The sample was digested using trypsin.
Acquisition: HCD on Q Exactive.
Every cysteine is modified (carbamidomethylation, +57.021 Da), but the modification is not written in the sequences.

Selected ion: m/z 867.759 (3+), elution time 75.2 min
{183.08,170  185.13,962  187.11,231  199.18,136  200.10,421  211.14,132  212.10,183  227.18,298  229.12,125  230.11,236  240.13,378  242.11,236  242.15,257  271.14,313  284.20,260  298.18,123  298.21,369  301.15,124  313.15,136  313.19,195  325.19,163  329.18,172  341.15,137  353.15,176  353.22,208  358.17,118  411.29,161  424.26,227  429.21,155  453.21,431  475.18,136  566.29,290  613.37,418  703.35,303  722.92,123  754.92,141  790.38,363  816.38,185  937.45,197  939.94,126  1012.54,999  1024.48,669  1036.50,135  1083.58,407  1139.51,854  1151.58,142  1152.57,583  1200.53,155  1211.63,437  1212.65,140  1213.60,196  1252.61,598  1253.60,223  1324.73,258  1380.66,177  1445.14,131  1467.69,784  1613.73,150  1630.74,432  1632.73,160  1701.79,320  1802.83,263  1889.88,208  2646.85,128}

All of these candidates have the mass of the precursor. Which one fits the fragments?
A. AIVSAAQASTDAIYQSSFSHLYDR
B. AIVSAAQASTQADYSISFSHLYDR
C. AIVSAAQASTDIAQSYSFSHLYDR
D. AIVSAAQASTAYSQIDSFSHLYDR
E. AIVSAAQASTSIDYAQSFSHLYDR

D, which is AIVSAAQASTAYSQIDSFSHLYDR.

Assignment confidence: very strong
Annotation: 185.13 = b2; 1139.51 = y9; 1467.69 = y12; 1024.48 = y8; 1252.61 = y10; 1630.74 = y13; 453.21 = y3; 200.10 = int(AQ); 790.38 = y6; 1701.79 = y14; 271.14 = int(AAQ); 703.35 = y5; 566.29 = y4; 1802.83 = y15; 284.20 = b3; 242.15 = int(QI); 230.11 = int(SAA); 187.11 = int(VS); 424.26 = b5-H2O; 1889.88 = y16; 353.22 = b4-H2O; 937.45 = y7; 212.10 = int(SAA-H2O); 1380.66 = y11; 329.18 = int(SQI); 1613.73 = y13-NH3; 229.12 = int(ID); 358.17 = int(SAAQ)